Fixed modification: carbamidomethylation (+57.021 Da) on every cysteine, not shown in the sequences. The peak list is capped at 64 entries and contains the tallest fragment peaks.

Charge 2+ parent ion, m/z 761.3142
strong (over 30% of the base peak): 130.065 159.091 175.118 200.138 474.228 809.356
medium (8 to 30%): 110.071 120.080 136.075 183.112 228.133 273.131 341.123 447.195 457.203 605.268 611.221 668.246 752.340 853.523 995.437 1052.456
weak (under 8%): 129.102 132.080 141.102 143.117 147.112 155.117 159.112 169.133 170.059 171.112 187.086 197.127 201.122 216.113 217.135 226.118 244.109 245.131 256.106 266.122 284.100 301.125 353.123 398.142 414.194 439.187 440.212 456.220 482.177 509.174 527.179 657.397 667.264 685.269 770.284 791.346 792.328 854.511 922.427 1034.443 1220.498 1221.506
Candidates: none found
Measured neutral mass: 1520.614 Da

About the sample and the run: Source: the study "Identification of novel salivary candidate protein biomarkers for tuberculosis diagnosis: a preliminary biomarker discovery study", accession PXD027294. The sample was sourced from Homo sapiens. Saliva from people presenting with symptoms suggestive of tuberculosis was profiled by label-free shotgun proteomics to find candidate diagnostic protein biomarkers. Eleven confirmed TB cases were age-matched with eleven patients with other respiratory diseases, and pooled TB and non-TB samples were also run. Recorded for this sample: material: saliva. The digest was prepared with trypsin. Mass spectrometer Q Exactive, fragmentation HCD.